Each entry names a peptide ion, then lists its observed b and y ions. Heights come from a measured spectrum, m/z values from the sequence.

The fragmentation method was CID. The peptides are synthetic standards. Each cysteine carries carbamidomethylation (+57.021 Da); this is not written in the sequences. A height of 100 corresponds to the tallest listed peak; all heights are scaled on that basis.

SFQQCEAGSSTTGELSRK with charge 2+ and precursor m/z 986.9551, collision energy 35
```text
(303.214 2) "y2"
(363.166 4) "b3"
(390.246 8) "y3"
(491.225 7) "b4"
(503.330 23) "y4"
(533.280 1) "y10^2"
(597.310 2) "y12^2"
(632.373 5) "y5"
(651.255 5) "b5"
(689.394 26) "y6"
(741.846 8) "y14^2"
(780.298 6) "b6"
(790.442 27) "y7"
(851.335 18) "b7"
(869.905 30) "y16^2"
(891.489 32) "y8"
(908.357 4) "b8"
(913.902 6) "b17^2"
(943.439 18) "y17^2"
(978.521 72) "y9"
(995.389 5) "b9"
(1065.553 38) "y10"
(1082.421 2) "b10"
(1122.575 100) "y11"
(1183.468 2) "b11"
(1193.612 79) "y12"
(1284.516 1) "b12"
(1322.655 38) "y13"
(1341.538 1) "b13"
(1470.580 5) "b14"
(1482.685 37) "y14"
(1583.664 3) "b15"
(1610.744 15) "y15"
(1670.696 1) "b16"
(1826.797 2) "b17"
```

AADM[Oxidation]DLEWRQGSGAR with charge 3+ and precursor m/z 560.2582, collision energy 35
```text
(175.119 1) "y1"
(224.119 1) "y5^2"
(246.156 1) "y2"
(258.108 3) "b3"
(288.148 1) "y6^2"
(303.178 1) "y3"
(366.199 12) "y7^2"
(390.210 2) "y4"
(405.144 3) "b4"
(447.231 5) "y5"
(459.239 41) "y8^2"
(520.171 4) "b5"
(523.760 18) "y9^2"
(552.743 2) "b9^2"
(575.290 4) "y6"
(580.302 19) "y10^2"
(616.772 2) "b10^2"
(633.255 3) "b6"
(637.815 31) "y11^2"
(645.283 1) "b11^2"
(688.799 1) "b12^2"
(711.333 24) "y12^2"
(717.309 3) "b13^2"
(731.391 1) "y7"
(762.297 6) "b7"
(768.847 100) "y13^2"
(804.365 6) "y14^2"
(917.470 1) "y8"
(948.377 2) "b8"
(1104.478 1) "b9"
(1274.624 1) "y11"
```

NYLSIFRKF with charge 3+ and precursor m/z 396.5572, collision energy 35
```text
(166.086 4) "y1"
(225.645 1) "y3^2"
(278.114 12) "b2"
(294.181 1) "y2"
(299.179 2) "y4^2"
(355.721 2) "y5^2"
(391.198 14) "b3"
(399.237 2) "y6^2"
(447.745 1) "b7^2"
(450.282 1) "y3"
(455.779 100) "y7^2"
(478.230 1) "b4"
(511.793 3) "b8^2"
(537.311 8) "y8^2"
(591.314 1) "b5"
(597.351 3) "y4"
(710.435 1) "y5"
(738.382 1) "b6"
(797.467 1) "y6"
(894.483 1) "b7"
```

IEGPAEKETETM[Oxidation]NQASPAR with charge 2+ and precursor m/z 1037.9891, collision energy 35
```text
(343.209 8) "y3"
(430.241 8) "y4"
(468.245 1) "b5"
(478.240 1) "b9^2"
(496.235 1) "y9^2"
(501.278 5) "y5"
(593.285 1) "b11^2"
(597.288 5) "b6"
(611.280 1) "y11^2"
(629.337 4) "y6"
(675.801 1) "y12^2"
(725.383 4) "b7"
(739.849 5) "y13^2"
(743.379 8) "y7"
(804.370 5) "y14^2"
(839.889 1) "y15^2"
(854.425 11) "b8"
(866.888 1) "b16^2"
(888.415 12) "y16^2"
(890.415 5) "y8"
(915.415 1) "b17^2"
(916.926 100) "y17^2"
(955.473 5) "b9"
(981.447 8) "y18^2"
(991.463 20) "y9"
(1084.516 12) "b10"
(1120.505 8) "y10"
(1185.563 2) "b11"
(1221.553 18) "y11"
(1332.599 5) "b12"
(1350.595 23) "y12"
(1446.642 1) "b13"
(1478.690 14) "y13"
(1574.700 2) "b14"
(1607.733 3) "y14"
(1645.737 2) "b15"
(1678.770 1) "y15"
(1732.769 4) "b16"
(1775.823 1) "y16"
(1832.844 1) "y17"
(1900.859 1) "b18"
```

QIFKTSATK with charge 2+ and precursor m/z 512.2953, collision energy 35
```text
(147.113 1) "y1"
(242.150 15) "b2"
(248.160 6) "y2"
(254.142 1) "y5^2"
(259.160 1) "b4^2"
(309.684 1) "b5^2"
(318.190 2) "y6^2"
(319.198 4) "y3"
(353.200 1) "b6^2"
(389.218 4) "b3"
(391.724 12) "y7^2"
(406.230 11) "y4"
(439.243 9) "b8^2"
(448.266 9) "y8^2"
(507.277 6) "y5"
(517.313 1) "b4"
(618.361 12) "b5"
(635.372 13) "y6"
(705.393 1) "b6"
(776.430 2) "b7"
(782.441 100) "y7"
(877.478 8) "b8"
(895.525 25) "y8"
```

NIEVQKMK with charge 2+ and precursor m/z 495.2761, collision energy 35
```text
(147.113 2) "y1"
(228.134 19) "b2"
(278.153 6) "y2"
(317.191 1) "y5^2"
(357.177 15) "b3"
(381.713 10) "y6^2"
(406.248 6) "y3"
(422.223 4) "b7^2"
(438.255 23) "y7^2"
(456.245 12) "b4"
(534.307 10) "y4"
(584.304 3) "b5"
(633.375 26) "y5"
(712.399 3) "b6"
(762.418 100) "y6"
(843.439 9) "b7"
(875.502 1) "y7"
```

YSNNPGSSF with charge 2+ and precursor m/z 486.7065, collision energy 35
```text
(166.086 79) "y1"
(251.103 31) "b2"
(253.118 32) "y2"
(340.150 18) "y3"
(365.146 25) "b3"
(397.172 15) "y4"
(479.188 100) "b4"
(494.225 83) "y5"
(576.241 11) "b5"
(608.267 14) "y6"
(633.263 10) "b6"
(720.295 28) "b7"
(722.310 31) "y7"
(807.327 42) "b8"
(809.342 2) "y8"
```

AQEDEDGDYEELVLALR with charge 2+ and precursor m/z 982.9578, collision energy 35
```text
(288.203 8) "y2"
(329.146 5) "b3"
(359.240 34) "y3"
(444.173 7) "b4"
(472.324 100) "y4"
(553.316 1) "y9^2"
(571.393 43) "y5"
(573.215 12) "b5"
(639.340 1) "y11^2"
(684.477 32) "y6"
(688.242 20) "b6"
(745.263 4) "b7"
(761.375 1) "y13^2"
(813.519 28) "y7"
(818.889 1) "y14^2"
(860.290 26) "b8"
(883.410 20) "y15^2"
(942.562 41) "y8"
(947.439 1) "y16^2"
(1023.354 11) "b9"
(1105.625 48) "y9"
(1152.396 11) "b10"
(1220.652 14) "y10"
(1277.674 53) "y11"
(1281.439 10) "b11"
(1392.701 41) "y12"
(1394.523 37) "b12"
(1493.591 43) "b13"
(1521.743 12) "y13"
(1606.676 27) "b14"
(1636.770 13) "y14"
(1677.713 15) "b15"
(1765.813 11) "y15"
(1790.797 9) "b16"
```

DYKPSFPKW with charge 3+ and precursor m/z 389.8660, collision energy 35
```text
(167.100 1) "y2^2"
(204.100 1) "b3^2"
(205.097 4) "y1"
(215.626 31) "y3^2"
(279.098 8) "b2"
(289.160 4) "y4^2"
(296.142 4) "b5^2"
(333.192 3) "y2"
(369.676 29) "b6^2"
(407.193 1) "b3"
(418.203 1) "b7^2"
(430.245 100) "y3"
(445.250 26) "y7^2"
(482.250 5) "b8^2"
(504.245 1) "b4"
(526.782 4) "y8^2"
(577.313 2) "y4"
(591.277 15) "b5"
(664.345 1) "y5"
(738.346 7) "b6"
(761.398 1) "y6"
(835.398 1) "b7"
(889.493 1) "y7"
```

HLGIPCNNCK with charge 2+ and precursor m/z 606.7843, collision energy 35
```text
(251.150 33) "b2"
(307.143 1) "y2"
(308.172 10) "b3"
(348.134 1) "y5^2"
(396.660 2) "y6^2"
(396.695 2) "b7^2"
(421.186 50) "y3"
(421.256 50) "b4"
(453.202 1) "y7^2"
(453.716 1) "b8^2"
(481.713 1) "y8^2"
(518.309 1) "b5"
(533.732 1) "b9^2"
(535.229 2) "y4"
(538.255 4) "y9^2"
(678.339 1) "b6"
(695.260 1) "y5"
(792.313 100) "y6"
(792.382 100) "b7"
(905.397 5) "y7"
(906.425 4) "b8"
(962.418 60) "y8"
(1066.456 3) "b9"
(1075.502 10) "y9"
```

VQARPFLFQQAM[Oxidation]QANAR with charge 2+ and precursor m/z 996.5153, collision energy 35
```text
(299.171 2) "b3"
(360.199 3) "y3"
(431.236 18) "y4"
(453.217 3) "y8^2"
(455.272 49) "b4"
(480.277 1) "b8^2"
(517.246 1) "y9^2"
(544.306 2) "b9^2"
(552.325 4) "b5"
(559.295 13) "y5"
(590.780 2) "y10^2"
(608.335 2) "b10^2"
(643.854 7) "b11^2"
(647.322 3) "y11^2"
(699.394 15) "b6"
(706.330 9) "y6"
(717.372 6) "b12^2"
(720.856 3) "y12^2"
(769.383 16) "y13^2"
(777.367 15) "y7"
(781.401 9) "b13^2"
(812.478 25) "b7"
(816.919 23) "b14^2"
(847.433 11) "y14^2"
(873.941 11) "b15^2"
(882.952 30) "y15^2"
(905.426 20) "y8"
(909.459 23) "b16^2"
(946.981 63) "y16^2"
(959.546 43) "b8"
(1033.484 16) "y9"
(1087.605 26) "b9"
(1180.553 34) "y10"
(1215.663 29) "b10"
(1286.700 43) "b11"
(1293.637 12) "y11"
(1433.736 15) "b12"
(1440.705 5) "y12"
(1537.758 100) "y13"
(1561.794 14) "b13"
(1632.832 12) "b14"
(1746.874 5) "b15"
(1764.896 2) "y15"
(1817.911 24) "b16"
```

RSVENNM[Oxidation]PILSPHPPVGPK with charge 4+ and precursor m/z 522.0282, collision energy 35
```text
(172.108 1) "b3^2"
(236.629 1) "b4^2"
(244.140 1) "b2"
(244.166 1) "y2"
(244.478 1) "y7^3"
(249.158 1) "y5^2"
(297.684 1) "y6^2"
(301.187 1) "y3"
(305.840 1) "y9^3"
(343.209 2) "b3"
(350.672 4) "b6^2"
(366.214 1) "y7^2"
(381.229 1) "y11^3"
(400.255 1) "y4"
(413.580 11) "y12^3"
(414.740 3) "y8^2"
(424.190 48) "b7^2"
(458.256 2) "y9^2"
(462.592 8) "y13^3"
(472.251 2) "b4"
(497.308 4) "y5"
(500.606 7) "y14^3"
(514.798 3) "y10^2"
(530.268 1) "b14^3"
(538.620 1) "y15^3"
(562.619 1) "b15^3"
(571.340 3) "y11^2"
(581.635 1) "y16^3"
(586.294 3) "b5"
(594.361 1) "y6"
(595.642 1) "b16^3"
(614.649 1) "b17^3"
(614.657 1) "y17^3"
(619.866 100) "y12^2"
(629.316 1) "b11^2"
(693.384 5) "y13^2"
(700.337 5) "b6"
(731.420 1) "y7"
(746.372 1) "b13^2"
(750.406 1) "y14^2"
(807.427 1) "y15^2"
(828.473 1) "y8"
(843.425 1) "b15^2"
(847.373 2) "b7"
(871.948 1) "y16^2"
(915.505 1) "y9"
(944.425 1) "b8"
(964.999 1) "y18^2"
(1028.589 1) "y10"
```